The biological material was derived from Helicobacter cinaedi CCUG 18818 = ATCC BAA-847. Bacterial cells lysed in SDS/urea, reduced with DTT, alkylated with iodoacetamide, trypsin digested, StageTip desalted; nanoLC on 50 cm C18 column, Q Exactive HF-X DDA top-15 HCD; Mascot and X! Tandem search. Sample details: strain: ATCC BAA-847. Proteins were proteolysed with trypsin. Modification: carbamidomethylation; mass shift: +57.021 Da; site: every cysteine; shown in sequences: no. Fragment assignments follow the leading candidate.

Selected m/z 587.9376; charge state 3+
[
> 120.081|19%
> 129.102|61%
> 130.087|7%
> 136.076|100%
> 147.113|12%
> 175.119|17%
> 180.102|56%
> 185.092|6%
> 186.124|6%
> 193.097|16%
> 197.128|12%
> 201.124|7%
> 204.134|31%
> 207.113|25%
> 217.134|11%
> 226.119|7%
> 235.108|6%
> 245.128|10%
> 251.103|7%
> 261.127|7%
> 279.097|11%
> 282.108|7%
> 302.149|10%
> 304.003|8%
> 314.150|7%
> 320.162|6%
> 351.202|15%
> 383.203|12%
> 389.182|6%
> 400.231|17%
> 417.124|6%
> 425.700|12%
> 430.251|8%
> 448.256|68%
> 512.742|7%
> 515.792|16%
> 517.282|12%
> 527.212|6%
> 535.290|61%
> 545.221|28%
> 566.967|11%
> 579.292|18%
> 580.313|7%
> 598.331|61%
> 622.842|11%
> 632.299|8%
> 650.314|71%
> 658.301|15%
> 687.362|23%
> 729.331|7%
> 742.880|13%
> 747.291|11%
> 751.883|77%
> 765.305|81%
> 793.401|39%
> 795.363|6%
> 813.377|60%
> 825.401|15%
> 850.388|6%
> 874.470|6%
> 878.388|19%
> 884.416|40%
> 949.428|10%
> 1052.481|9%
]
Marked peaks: imm F = 120.081, y1-H2O = 129.102, y1-NH3 = 130.087, imm Y = 136.076, y1 = 147.113, internal SP = 185.092, y2-H2O = 186.124, a2 = 193.097, y2 = 204.134, internal AY-CO = 207.113, internal PF-CO = 217.134, internal AY = 235.108, internal PF = 245.128, internal YD-CO = 251.103, internal YD = 279.097, internal PFG = 302.149, y3 = 351.202, b4-NH3 = 389.182, internal GEDD = 417.124, y4 = 448.256, y5-H2O = 517.282, y5 = 535.290, y6-H2O = 632.299, y6 = 650.314, b7-H2O = 747.291, b7 = 765.305, y7-H2O = 795.363, y7 = 813.377, a8 = 850.388, b8 = 878.388, y8 = 884.416, b9 = 949.428
Top candidate: GYKGEDDIAYDSPFGK
Posterior probability: 0.99
Modified residues: none
Elemental formula: C79H112N18O28
Theoretical neutral mass: 1760.7893 Da
Cleavages seen: 9 of 15
Source protein: Cysteine--tRNA ligase (cysS, A0ABN0B845)
Stretches of unproven order: G1-D7